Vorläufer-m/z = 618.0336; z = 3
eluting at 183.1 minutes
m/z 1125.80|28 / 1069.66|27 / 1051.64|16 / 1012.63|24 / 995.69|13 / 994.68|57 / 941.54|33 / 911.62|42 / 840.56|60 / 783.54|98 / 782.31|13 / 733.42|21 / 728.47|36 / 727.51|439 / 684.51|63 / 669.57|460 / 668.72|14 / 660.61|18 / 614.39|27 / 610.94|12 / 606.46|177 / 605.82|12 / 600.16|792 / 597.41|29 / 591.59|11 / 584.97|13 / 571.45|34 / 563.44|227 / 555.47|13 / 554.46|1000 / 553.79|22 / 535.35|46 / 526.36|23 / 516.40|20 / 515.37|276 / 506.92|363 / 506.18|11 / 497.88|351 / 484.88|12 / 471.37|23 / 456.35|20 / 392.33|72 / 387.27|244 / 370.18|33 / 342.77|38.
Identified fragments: 387.27 = y3 +PDR, 515.37 = y4 +Q, 614.39 = y5 +V, 727.51 = y6 +I, 840.56 = y7 +L, 941.54 = y8 +T, 471.37 = y8 2+, 1069.66 = y9 +Q, 535.35 = y9 2+, 571.45 = b3 +[TMT6plex]-VNQ, 684.51 = b4 +L, 783.54 = b5 +V, 911.62 = b6 +Q, 1012.63 = b7 +T, 506.92 = b7 2+, 1125.80 = b8 +L, 563.44 = b8 2+, 669.57 = b10 2+ +IV, 370.18 = y3-NH3, 597.41 = y5-NH3, 526.36 = y9-H2O 2+, 994.68 = b7-H2O, 497.88 = b7-H2O 2+, 554.46 = b8-H2O 2+ or b3-NH3, 516.40 = y4 iso1, 728.47 = y6 iso1, 995.69 = b7-H2O iso1
Possible identities:
* [TMT6plex]-VNQLVQTLIVQPDR (0.99)
Mods: a TMT 6/10/11-plex tag on the N-terminus; Chemical formula: C79[13C]4H143N22[15N]O24; Calculated monoisotopic mass: 1851.0781 Da; Precursor error: +0.5 ppm; Share of listed intensity explained: 76%; Bond coverage: 9 of 13; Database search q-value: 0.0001; Measured neutral mass: 1851.079 Da

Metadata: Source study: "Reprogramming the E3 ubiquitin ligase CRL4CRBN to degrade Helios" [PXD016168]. Sample source (organism): Homo sapiens. Digestion of the proteins employed trypsin. Mass spectrometer Orbitrap Fusion Lumos, fragmentation CID. Fragment m/z values are accurate only to about 0.5.